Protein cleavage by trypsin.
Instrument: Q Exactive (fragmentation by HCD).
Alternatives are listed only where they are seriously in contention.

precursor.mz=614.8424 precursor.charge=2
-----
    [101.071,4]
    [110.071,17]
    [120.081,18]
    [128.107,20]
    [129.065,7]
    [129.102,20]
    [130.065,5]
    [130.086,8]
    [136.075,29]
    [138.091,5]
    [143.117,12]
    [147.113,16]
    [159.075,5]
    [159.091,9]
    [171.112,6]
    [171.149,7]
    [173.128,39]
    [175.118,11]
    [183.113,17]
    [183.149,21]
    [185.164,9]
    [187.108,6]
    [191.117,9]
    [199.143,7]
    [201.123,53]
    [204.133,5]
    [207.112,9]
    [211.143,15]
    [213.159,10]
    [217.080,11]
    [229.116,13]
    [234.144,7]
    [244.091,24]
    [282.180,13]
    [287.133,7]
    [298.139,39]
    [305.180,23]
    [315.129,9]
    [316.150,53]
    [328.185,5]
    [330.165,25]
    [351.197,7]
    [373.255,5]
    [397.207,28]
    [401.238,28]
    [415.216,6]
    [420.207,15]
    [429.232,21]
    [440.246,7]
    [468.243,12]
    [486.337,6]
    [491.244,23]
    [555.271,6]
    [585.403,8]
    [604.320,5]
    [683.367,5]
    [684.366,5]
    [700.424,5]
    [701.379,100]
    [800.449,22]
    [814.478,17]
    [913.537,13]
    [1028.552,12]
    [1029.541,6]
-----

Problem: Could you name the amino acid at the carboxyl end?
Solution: K (lysine).

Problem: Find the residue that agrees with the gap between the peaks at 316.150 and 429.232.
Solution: The observed gap, 113.082, agrees with the residue mass of leucine or isoleucine (L/I), 113.084.

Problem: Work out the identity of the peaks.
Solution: 147.11 y1, 234.14 y2, 305.18 y3, 420.21 y4, 491.24 y5, 701.38 y7, 351.20 y7^2+, 800.45 y8, 913.54 y9, 1028.55 y10, 201.12 b2, 316.15 b3, 429.23 b4, 129.10 y1-H2O, 130.09 y1-NH3, 683.37 y7-H2O, 183.11 b2-H2O, 298.14 b3-H2O, 173.13 a2, 401.24 a4, 159.08 AS internal, 183.15 PI-CO internal, 185.16 IV-CO internal, 211.14 PI internal, 213.16 IV internal, 217.08 TD internal, 229.12 DI internal, 282.18 PIA internal, 328.19 DIV internal, 330.17 TDI internal, 397.21 PIAD internal, 468.24 PIADA internal, 555.27 PIADAS internal

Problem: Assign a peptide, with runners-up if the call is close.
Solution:
- VTDIVPIADASK	0.99

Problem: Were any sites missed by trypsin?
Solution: Missed sites: 0.